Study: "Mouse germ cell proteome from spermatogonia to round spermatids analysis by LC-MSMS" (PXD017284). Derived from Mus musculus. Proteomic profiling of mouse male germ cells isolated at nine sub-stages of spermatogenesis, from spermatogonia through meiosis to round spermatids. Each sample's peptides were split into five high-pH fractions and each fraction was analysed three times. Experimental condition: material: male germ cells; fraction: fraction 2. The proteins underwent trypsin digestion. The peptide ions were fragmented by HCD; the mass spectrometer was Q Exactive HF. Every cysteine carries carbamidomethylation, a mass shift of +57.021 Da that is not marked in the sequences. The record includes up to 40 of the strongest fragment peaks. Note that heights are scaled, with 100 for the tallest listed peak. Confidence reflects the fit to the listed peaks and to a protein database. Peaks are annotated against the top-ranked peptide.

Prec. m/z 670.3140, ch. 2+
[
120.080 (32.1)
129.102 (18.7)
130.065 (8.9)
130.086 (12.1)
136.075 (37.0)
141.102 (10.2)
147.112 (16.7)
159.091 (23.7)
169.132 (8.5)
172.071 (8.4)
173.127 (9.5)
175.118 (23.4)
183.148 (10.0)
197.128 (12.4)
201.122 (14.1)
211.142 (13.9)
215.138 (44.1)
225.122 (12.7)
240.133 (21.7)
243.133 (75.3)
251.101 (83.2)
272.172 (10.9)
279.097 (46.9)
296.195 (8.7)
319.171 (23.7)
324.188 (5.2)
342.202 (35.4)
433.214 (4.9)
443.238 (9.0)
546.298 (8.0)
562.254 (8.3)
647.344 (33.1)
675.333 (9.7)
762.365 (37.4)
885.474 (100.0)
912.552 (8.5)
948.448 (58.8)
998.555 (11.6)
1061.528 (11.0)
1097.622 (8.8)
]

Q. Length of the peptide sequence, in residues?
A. Peptide length = 11 residues.

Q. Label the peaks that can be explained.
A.
251.10: a2
948.45: y8
279.10: b2
215.14: internal TL
762.37: y7
136.08: imm Y
647.34: y6
159.09: imm W
319.17: y3
175.12: y1
197.13: internal TL-H2O
1061.53: y9
546.30: y5
433.21: y4

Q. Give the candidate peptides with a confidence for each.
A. DYIWN(deam)TLNSGR (confidence 0.99)

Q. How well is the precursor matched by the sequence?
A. With a calculated m/z of 670.3175, the error comes to -5.2 ppm.

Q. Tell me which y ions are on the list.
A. y1, y3, y4, y5, y6, y7, y8 and y9.